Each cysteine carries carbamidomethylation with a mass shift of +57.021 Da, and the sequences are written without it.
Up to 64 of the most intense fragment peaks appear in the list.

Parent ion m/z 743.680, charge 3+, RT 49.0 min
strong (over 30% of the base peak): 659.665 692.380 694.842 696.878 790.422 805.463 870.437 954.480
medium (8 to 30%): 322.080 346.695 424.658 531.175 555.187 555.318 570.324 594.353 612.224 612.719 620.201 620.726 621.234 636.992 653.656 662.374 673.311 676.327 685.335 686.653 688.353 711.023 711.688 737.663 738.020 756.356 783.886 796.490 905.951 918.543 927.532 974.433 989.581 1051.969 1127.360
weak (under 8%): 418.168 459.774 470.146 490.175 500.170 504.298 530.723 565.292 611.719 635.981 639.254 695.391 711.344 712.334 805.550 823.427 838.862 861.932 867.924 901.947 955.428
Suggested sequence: GPS[Phospho]PACSDSSTLALIHSALHK
Conf.: 0.99
PTMs: phosphorylation on S3; Intensity explained: 39%; Protein's organism: Homo sapiens; Order not fixed by the main ion series: G1-S3, S7-T11, S17-K21
Annotated peaks: b3 at 322.080 | y6²⁺ at 346.695 | y8²⁺ at 459.774 | b5 at 490.175 | y5 at 555.318 | b7-H3PO4 at 639.254 | y6 at 692.380 | p-H3PO4³⁺ at 711.023 | p-H2O³⁺ at 737.663 | y15²⁺ at 790.422 | y7 at 805.463 | y16-NH3²⁺ at 861.932 | y16²⁺ at 870.437 | y17²⁺ at 905.951 | y8 at 918.543 | y18²⁺ at 954.480 | y9 at 989.581 | b11 at 1127.360

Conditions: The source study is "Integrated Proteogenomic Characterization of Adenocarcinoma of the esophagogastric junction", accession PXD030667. The sample was prepared from Homo sapiens. Protease for the digest: trypsin. Recorded on autoflex.